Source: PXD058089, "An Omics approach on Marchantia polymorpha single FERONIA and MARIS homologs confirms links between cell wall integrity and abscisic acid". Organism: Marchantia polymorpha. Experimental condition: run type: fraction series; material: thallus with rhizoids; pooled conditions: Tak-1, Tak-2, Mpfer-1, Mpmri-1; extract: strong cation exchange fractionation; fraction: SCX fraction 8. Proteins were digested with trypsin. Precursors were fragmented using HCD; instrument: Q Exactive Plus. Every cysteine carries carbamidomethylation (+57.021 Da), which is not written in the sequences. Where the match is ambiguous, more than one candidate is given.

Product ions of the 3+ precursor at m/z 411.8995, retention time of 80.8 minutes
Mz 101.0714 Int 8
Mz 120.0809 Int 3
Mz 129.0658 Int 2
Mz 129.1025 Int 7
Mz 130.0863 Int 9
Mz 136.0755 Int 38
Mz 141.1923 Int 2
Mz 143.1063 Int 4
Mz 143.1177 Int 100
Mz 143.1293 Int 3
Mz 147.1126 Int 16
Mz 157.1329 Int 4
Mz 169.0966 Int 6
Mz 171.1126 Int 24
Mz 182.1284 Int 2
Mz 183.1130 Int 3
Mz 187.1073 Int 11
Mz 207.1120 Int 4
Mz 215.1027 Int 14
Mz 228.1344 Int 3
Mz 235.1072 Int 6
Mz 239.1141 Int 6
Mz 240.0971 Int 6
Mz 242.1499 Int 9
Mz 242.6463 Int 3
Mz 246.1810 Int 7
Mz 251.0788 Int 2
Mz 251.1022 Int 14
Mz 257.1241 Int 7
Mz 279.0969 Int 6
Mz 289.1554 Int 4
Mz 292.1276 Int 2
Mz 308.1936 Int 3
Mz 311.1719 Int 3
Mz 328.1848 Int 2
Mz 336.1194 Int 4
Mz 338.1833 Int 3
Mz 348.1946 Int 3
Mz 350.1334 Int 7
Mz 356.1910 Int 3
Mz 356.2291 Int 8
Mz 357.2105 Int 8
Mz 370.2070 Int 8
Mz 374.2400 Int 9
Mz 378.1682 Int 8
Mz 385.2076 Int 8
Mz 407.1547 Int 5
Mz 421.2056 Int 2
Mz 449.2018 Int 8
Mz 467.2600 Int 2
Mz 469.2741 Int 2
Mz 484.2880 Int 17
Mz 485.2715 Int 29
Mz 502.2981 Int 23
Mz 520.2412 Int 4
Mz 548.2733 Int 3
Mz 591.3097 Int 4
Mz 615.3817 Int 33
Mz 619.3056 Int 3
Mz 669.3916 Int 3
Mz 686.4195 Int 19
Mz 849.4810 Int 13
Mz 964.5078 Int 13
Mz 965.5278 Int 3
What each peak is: y1 +K (147.11), y2 +V (246.18), y3 +Q (374.24), y4 +Q (502.30), y5 +L (615.38), y5++ (308.19), y6 +A (686.42), y7 +Y (849.48), y8 +D (964.51), b2 +GI (171.11), b4 +VD (385.21), b5 +Y (548.27), b6 +A (619.31), y1-H2O (129.10), y1-NH3 (130.09), y3-H2O (356.23), y3-NH3 (357.21), y4-H2O (484.29), y4-NH3 (485.27), y6-NH3 (669.39), a2 (143.12), a6 (591.31), internal VD-CO (187.11), internal YA-CO (207.11), internal VD (215.10), internal QV (228.13), internal YA (235.11), internal LQ (242.15), internal DY-CO (251.10), internal QQ (257.12), internal DY (279.10), internal IVD (328.18), internal DYA (350.13), internal QQV (356.19), internal LQQ (370.21), internal VDY (378.17), internal VDYA (449.20), internal LQQV (469.27), imm(Q) (101.07), imm(Y) (136.08)
Peptide call: GIVDYALQQVK [99%]
PTMs: none
Molecular formula: C56H92N14O17
Calculated mass: 1232.6765 Da
Mass error: +0.1 ppm
Share of listed intensity explained: 86%
Backbone bonds with an ion: 9 of 10
Observed mass: 1232.677 Da
Stretches of unproven order: G1-I2